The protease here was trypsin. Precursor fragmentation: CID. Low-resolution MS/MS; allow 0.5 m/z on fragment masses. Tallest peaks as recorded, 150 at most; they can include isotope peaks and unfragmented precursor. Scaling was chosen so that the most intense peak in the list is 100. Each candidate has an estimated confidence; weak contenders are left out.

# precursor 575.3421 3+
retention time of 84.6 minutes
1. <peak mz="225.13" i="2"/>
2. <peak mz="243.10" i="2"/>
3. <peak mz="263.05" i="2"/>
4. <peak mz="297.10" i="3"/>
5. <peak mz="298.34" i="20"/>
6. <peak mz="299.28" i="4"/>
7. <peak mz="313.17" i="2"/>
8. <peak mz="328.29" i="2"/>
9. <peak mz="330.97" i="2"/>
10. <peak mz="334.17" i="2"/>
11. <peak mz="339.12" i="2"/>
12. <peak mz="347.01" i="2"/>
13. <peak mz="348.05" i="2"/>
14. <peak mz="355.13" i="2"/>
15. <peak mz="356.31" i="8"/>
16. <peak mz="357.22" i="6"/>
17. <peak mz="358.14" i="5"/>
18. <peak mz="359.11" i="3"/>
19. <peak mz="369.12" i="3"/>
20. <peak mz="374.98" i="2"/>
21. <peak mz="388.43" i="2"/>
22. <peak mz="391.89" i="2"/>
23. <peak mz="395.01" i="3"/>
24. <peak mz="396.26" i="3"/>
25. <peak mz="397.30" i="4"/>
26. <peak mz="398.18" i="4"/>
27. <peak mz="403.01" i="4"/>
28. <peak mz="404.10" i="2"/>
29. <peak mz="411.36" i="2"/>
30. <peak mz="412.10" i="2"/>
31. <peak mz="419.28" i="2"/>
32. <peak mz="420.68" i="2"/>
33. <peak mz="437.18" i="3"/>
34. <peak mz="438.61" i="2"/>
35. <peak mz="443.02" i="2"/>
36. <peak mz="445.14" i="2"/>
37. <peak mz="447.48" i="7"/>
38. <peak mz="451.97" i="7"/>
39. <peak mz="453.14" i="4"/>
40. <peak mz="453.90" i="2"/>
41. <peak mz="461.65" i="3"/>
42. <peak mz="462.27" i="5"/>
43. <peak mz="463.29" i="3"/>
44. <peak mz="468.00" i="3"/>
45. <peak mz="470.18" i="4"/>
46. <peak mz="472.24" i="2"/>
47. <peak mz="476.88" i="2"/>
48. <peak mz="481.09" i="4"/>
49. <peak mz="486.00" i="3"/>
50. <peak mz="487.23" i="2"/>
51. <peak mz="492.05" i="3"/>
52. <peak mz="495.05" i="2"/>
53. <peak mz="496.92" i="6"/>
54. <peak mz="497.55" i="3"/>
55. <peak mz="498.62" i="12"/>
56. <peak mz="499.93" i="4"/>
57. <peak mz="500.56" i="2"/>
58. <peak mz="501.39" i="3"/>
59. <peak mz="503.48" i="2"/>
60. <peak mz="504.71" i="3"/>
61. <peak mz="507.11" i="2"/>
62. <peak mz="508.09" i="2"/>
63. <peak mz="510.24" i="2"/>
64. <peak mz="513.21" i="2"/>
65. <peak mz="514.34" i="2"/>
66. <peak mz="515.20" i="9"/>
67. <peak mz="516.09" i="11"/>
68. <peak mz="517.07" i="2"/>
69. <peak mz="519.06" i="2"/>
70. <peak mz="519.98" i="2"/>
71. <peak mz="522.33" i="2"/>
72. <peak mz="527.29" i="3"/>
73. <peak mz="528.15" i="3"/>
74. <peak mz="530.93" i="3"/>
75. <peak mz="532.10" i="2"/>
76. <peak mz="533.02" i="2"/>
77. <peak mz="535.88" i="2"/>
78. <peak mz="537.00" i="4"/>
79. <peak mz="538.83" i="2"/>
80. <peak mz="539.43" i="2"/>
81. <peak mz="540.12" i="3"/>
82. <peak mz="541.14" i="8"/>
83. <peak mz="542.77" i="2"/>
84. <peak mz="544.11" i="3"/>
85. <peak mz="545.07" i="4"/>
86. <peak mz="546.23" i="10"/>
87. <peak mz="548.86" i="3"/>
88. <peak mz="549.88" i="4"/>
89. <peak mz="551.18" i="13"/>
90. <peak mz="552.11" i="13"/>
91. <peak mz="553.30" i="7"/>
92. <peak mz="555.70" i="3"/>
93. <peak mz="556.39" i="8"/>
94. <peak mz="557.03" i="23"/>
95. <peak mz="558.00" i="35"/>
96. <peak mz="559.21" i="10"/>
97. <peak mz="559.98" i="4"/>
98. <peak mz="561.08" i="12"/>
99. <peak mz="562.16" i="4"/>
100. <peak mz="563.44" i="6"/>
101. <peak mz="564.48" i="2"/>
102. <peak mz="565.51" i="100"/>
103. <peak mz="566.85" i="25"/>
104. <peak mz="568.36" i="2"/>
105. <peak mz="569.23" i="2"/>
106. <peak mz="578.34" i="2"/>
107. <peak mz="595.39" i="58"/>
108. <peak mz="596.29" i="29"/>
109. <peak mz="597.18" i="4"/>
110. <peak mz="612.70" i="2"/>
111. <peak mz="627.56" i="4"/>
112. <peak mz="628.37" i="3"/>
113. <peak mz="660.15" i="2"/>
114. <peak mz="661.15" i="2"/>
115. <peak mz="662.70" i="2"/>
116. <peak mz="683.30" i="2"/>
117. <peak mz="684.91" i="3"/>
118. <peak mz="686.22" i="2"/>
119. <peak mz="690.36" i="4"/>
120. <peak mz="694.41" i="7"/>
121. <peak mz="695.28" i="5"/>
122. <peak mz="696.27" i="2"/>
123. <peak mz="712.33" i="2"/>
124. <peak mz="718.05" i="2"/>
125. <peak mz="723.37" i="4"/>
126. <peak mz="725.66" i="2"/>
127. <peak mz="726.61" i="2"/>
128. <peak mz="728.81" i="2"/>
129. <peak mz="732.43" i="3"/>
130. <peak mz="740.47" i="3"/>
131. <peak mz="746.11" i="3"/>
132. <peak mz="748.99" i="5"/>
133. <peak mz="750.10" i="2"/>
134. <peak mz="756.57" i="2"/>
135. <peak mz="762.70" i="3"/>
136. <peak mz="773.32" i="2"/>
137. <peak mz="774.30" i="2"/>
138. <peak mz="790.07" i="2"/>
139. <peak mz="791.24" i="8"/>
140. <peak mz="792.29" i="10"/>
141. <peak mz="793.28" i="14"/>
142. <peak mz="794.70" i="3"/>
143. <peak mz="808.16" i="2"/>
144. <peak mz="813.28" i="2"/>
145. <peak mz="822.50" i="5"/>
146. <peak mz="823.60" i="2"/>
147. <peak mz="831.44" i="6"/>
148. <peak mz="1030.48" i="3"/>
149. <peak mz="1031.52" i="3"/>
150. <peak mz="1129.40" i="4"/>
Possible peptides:
#1 ENILVYVAQVPPLLR, 99%
Modifications: none | Molecular formula: C81H134N20O21 | Mass error: +0.7 ppm | Share of listed intensity explained: 34% | Bond coverage: 7 of 14 | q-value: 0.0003 | Neutral mass: 1723.004 Da | Order not shown by the fragments: E1-L4, V5-Y6, P12-R15
Ions assigned:
565.51,b10 2+
595.39,y5
596.29,y5 M+1
298.34,y5 2+
551.18,b5-H2O
498.62,y4
516.09,b9 2+
694.41,y6
831.44,b7
822.50,y7
470.18,b4
732.43,b6
1030.48,b9
823.60,y7 M+1